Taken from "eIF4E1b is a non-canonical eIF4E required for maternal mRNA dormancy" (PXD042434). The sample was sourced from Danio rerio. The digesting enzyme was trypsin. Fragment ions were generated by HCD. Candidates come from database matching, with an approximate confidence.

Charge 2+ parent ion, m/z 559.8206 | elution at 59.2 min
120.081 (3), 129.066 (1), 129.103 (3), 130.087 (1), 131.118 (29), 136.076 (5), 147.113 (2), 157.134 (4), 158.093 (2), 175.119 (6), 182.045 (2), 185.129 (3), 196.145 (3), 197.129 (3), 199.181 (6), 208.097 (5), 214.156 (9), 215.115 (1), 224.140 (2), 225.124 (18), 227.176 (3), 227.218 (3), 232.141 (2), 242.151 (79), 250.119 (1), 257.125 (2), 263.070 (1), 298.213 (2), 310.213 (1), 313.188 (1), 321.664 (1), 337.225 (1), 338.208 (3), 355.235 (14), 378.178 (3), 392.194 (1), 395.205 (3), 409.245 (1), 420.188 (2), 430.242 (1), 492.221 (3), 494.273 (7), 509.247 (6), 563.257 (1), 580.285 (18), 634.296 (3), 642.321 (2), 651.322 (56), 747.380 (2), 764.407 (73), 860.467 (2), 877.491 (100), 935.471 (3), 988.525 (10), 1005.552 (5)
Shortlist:
#1 IQIIAANYGR, near certain
Modifications: none | Intensity explained: 85% | Bond coverage: 9 of 9 | Order taken from the database: none
Ion assignments:
136.076: imm Y
157.134: int IA-CO
158.093: y1-NH3
175.119: y1
185.129: int IA
199.181: int II-CO
214.156: a2
215.115: y2-NH3
224.140: b2-H2O
225.124: b2-NH3
227.176: int II
232.141: y2
242.151: b2
257.125: int AAN
298.213: int IIA
337.225: b3-H2O
338.208: b3-NH3
355.235: b3
378.178: y3-NH3
395.205: y3
420.188: int AANY
492.221: y4-NH3
509.247: y4
563.257: y5-NH3
580.285: y5
634.296: y6-NH3
651.322: y6
747.380: y7-NH3
764.407: y7
860.467: y8-NH3
877.491: y8
988.525: y9-NH3
1005.552: y9